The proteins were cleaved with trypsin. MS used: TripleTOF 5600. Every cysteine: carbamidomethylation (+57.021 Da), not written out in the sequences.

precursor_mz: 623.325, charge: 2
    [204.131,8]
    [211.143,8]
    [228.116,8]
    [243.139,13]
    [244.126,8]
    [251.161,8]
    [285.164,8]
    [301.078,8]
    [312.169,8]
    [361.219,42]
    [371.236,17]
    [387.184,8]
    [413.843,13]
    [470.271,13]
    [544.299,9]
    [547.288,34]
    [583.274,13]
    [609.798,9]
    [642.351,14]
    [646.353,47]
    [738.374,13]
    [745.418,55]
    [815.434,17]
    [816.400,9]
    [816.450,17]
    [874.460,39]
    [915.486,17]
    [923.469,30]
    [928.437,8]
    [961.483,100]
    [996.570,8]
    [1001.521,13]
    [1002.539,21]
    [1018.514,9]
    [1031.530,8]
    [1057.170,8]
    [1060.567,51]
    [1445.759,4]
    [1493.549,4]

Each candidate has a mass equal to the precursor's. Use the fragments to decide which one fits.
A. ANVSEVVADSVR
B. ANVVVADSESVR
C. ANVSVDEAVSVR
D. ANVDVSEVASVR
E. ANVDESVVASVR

It is A, ANVSEVVADSVR.

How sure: very strong
Peak identities:
m/z 961.483: y9
m/z 745.418: y7
m/z 1060.567: y10
m/z 646.353: y6
m/z 361.219: y3
m/z 874.460: y8
m/z 547.288: y5
m/z 583.274: b6-NH3